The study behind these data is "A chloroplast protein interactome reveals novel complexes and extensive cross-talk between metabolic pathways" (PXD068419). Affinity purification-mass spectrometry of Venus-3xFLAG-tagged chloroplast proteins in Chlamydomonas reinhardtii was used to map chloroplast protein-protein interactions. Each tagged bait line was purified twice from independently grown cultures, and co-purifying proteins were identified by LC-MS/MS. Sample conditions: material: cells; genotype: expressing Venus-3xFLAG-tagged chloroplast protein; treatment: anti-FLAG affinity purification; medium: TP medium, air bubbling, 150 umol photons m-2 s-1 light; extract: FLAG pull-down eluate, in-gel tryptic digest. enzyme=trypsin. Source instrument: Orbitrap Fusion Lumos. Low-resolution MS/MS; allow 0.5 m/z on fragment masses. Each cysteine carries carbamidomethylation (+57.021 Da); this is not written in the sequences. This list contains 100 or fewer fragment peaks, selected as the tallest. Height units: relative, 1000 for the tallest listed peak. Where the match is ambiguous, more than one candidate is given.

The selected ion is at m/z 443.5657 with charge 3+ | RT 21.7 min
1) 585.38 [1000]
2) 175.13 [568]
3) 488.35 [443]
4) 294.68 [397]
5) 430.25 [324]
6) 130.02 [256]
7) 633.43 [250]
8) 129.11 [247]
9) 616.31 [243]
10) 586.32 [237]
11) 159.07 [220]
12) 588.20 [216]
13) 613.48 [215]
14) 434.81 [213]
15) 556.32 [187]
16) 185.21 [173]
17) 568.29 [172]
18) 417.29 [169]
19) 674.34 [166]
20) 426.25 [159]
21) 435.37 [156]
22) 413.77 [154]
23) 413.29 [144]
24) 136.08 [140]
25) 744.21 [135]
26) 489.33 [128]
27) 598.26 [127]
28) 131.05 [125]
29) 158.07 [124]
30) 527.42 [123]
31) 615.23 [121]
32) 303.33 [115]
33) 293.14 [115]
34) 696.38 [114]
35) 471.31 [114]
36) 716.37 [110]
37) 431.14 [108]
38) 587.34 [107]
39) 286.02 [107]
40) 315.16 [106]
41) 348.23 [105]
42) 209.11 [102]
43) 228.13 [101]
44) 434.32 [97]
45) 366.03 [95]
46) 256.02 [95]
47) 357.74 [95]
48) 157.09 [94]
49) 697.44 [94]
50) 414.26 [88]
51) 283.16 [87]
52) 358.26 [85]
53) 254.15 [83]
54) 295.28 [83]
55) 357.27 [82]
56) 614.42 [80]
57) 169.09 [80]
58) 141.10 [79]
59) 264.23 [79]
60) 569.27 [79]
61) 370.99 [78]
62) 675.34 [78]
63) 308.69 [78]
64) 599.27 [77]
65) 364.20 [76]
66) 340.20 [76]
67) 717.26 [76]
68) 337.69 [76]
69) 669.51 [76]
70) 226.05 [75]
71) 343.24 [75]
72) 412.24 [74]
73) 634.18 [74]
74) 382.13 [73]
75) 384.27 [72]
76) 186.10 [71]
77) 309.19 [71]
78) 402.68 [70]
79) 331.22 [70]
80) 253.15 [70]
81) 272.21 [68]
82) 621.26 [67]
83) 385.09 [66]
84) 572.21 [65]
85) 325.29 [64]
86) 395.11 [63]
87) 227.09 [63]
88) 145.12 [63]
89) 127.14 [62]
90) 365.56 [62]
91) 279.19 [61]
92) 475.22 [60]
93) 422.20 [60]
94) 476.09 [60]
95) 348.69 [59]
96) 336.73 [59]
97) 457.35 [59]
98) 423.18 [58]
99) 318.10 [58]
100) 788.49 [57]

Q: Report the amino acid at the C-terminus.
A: Arginine, i.e. R.

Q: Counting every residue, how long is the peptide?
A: Residue count: 11.

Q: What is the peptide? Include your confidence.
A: SARDWQPANKR (prob. 0.99)

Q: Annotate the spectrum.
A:
| m/z | ion |
|---|---|
| 141.10 | b2-H2O |
| 157.09 | y1-H2O |
| 158.07 | y1-NH3 or b3²⁺ |
| 175.13 | y1 |
| 293.14 | y5²⁺ |
| 303.33 | y2 |
| 308.69 | b5²⁺ |
| 315.16 | b3 |
| 357.27 | y6²⁺ |
| 417.29 | y3 |
| 430.25 | b4 |
| 431.14 | b4 isotope |
| 471.31 | y4-NH3 |
| 488.35 | y4 |
| 489.33 | y4 isotope |
| 585.38 | y5 |
| 586.32 | y5 isotope |
| 598.26 | b5-H2O |
| 616.31 | b5 |

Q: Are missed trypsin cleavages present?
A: 2, C-terminal to R3 and K10.